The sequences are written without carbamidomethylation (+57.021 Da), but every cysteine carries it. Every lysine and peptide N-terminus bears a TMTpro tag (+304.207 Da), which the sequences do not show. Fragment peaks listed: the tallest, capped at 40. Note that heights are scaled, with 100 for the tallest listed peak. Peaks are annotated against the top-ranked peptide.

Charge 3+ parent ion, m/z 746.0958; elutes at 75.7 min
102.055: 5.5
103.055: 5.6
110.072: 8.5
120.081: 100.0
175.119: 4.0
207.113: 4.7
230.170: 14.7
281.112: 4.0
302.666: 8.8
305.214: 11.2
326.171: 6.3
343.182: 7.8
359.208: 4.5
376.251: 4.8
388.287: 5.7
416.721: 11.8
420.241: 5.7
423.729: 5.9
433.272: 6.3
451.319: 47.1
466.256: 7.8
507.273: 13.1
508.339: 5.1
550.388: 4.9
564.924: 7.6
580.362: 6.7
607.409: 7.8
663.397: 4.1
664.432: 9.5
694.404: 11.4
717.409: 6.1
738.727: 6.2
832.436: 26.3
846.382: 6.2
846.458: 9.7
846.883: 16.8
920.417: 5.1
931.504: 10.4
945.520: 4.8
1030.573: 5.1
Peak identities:
- y1, 451.319
- y2, 550.388
- y3, 607.409
- y4, 664.432
- b1, 420.241
- b2, 507.273
- b4, 717.409
- b5, 832.436
- b6, 931.504
- b7, 1030.573
- y11-NH3 2+, 694.404
- internal-PLD, 326.171
- intact tag, 305.214
Call: DSPLDVVVINDTGGVK
Certainty: 0.98
Chemical formula: C86[13C]14H168N20[15N]4O32
Calculated mass: 2235.2608 Da
Explained intensity: 37%
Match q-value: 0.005
Precursor neutral mass: 2235.266 Da
Residues whose order the peaks leave open: P3-L4, V8-T12

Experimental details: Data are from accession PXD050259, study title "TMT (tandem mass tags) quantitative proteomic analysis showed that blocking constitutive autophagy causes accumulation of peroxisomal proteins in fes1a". Species sampled: Arabidopsis thaliana. Recorded for this sample: material: seedlings; medium: MS solid medium. Protease: trypsin. The mass spectrometer used was Q Exactive HF, with HCD as the fragmentation method.